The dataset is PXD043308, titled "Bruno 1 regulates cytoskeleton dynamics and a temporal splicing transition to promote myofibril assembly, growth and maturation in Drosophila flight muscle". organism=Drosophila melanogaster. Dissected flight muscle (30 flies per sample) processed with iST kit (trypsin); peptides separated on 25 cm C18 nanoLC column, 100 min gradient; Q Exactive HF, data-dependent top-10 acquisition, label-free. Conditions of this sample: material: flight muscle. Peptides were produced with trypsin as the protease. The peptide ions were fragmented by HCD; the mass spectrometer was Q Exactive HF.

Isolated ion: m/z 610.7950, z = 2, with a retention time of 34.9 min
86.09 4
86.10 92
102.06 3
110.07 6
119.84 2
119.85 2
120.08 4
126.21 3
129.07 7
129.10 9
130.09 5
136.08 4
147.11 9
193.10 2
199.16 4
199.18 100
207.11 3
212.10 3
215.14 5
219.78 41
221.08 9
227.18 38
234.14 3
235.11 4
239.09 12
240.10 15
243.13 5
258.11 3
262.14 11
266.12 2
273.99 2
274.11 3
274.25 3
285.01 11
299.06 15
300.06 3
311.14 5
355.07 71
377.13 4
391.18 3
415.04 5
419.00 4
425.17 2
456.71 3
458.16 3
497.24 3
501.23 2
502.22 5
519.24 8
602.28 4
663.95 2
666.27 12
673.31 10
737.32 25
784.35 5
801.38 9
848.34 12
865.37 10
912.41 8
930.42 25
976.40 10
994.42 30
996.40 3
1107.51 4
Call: LLEQAM[+15.9949]QEDK (confident, 99%)
Mods: oxidation on M6; Calculated mass: 1219.5755 Da; Mass error: -0.0 ppm; Intensity explained: 63%; From protein: Sterol carrier protein 2 (ScpX, Q9VJ43); Protein's organism: Drosophila melanogaster
Peak labels:
86.09 4 unknown
86.10 92 imm. L/I
102.06 3 imm. E
110.07 6 unknown
119.84 2 unknown
119.85 2 unknown
120.08 4 unknown
126.21 3 unknown
129.07 7 unknown
129.10 9 y(1)-H2O
130.09 5 y(1)-NH3
136.08 4 unknown
147.11 9 y(1)
193.10 2 unknown
199.16 4 unknown
199.18 100 a(2)
207.11 3 unknown
212.10 3 unknown
215.14 5 internal-LE-CO
219.78 41 unknown
221.08 9 unknown
227.18 38 b(2)
234.14 3 unknown
235.11 4 unknown
239.09 12 unknown
240.10 15 internal-EQ-H2O
243.13 5 internal-LE
258.11 3 internal-EQ
262.14 11 y(2)
266.12 2 unknown
273.99 2 unknown
274.11 3 unknown
274.25 3 unknown
285.01 11 unknown
299.06 15 unknown
300.06 3 unknown
311.14 5 unknown
355.07 71 unknown
377.13 4 unknown
391.18 3 y(3)
415.04 5 unknown
419.00 4 unknown
425.17 2 unknown
456.71 3 unknown
458.16 3 unknown
497.24 3 unknown
501.23 2 y(4)-H2O
502.22 5 y(4)-NH3
519.24 8 y(4)
602.28 4 parent-NH3²⁺
663.95 2 unknown
666.27 12 y(5)
673.31 10 y(6)-CH4SO
737.32 25 y(6)
784.35 5 unknown
801.38 9 y(7)-CH4SO
848.34 12 y(7)-NH3
865.37 10 y(7)
912.41 8 unknown
930.42 25 y(8)-CH4SO
976.40 10 y(8)-H2O
994.42 30 y(8)
996.40 3 unknown
1107.51 4 y(9)